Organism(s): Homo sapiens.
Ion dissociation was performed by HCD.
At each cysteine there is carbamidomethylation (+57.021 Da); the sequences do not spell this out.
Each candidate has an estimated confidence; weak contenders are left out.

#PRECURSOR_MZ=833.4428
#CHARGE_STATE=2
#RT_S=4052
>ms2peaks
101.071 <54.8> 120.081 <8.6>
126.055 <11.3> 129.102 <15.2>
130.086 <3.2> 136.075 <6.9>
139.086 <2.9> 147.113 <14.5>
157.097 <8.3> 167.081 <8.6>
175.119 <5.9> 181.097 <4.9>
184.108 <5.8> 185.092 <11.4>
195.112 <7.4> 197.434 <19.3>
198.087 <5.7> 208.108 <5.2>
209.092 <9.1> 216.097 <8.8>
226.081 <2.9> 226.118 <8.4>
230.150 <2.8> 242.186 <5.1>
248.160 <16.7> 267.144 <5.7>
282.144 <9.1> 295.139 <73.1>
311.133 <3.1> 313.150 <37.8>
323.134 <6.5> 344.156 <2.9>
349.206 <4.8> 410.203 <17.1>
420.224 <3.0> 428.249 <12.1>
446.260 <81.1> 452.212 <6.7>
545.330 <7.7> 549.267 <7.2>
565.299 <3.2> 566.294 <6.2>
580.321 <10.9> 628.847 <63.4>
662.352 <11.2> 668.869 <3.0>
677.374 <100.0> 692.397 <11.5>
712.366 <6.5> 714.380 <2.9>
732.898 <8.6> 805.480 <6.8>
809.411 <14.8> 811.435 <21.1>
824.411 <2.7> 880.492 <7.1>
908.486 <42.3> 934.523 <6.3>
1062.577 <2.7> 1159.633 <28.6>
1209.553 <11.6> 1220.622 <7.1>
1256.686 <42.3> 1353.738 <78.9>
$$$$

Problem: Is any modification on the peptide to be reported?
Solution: No, there is none to report.

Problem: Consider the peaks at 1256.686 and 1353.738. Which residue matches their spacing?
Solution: It works out to 97.052, which fits proline (P) (residue mass 97.053).

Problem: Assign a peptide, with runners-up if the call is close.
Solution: PSQPPPQEIFVPTTK
Conf.: confident, 99%

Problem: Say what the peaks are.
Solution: 147.113 = y1+ | 248.160 = y2+ | 349.206 = y3+ | 446.260 = y4+ | 545.330 = y5+ | 692.397 = y6+ | 805.480 = y7+ | 934.523 = y8+ | 1062.577 = y9+ | 1159.633 = y10+ | 580.321 = y10++ | 1256.686 = y11+ | 628.847 = y11++ | 1353.738 = y12+ | 677.374 = y12++ | 185.092 = b2+ | 313.150 = b3+ | 410.203 = b4+ | 1220.622 = b11+ | 129.102 = y1-H2O+ | 130.086 = y1-NH3+ | 230.150 = y2-H2O+ | 428.249 = y4-H2O+ | 167.081 = b2-H2O+ | 295.139 = b3-H2O+ | 157.097 = a2+ | 195.112 = int PP | 198.087 = int SQ-H2O | 216.097 = int SQ | 226.118 = int QP | 420.224 = int QPPP | 452.212 = int PPQE | 549.267 = int PPPQE | 565.299 = int PPQEI | 662.352 = int PPPQEI | 712.366 = int PPQEIF | 714.380 = int PQEIFV | 101.071 = imm(Q) | 120.081 = imm(F)

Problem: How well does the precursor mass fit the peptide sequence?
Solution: Error -3.8 ppm vs. calculated m/z 833.4460.

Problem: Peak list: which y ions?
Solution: y1, y2, y3, y4, y5, y6, y7, y8, y9, y10, y11 and y12.

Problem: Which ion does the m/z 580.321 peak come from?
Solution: The identity of the m/z 580.321 peak is y10++: the last 10 residues (PQEIFVPTTK), charge 2+.

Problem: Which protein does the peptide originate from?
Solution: Small proline-rich protein 3 (SPRR3, Q9UBC9), residues 24 to 38.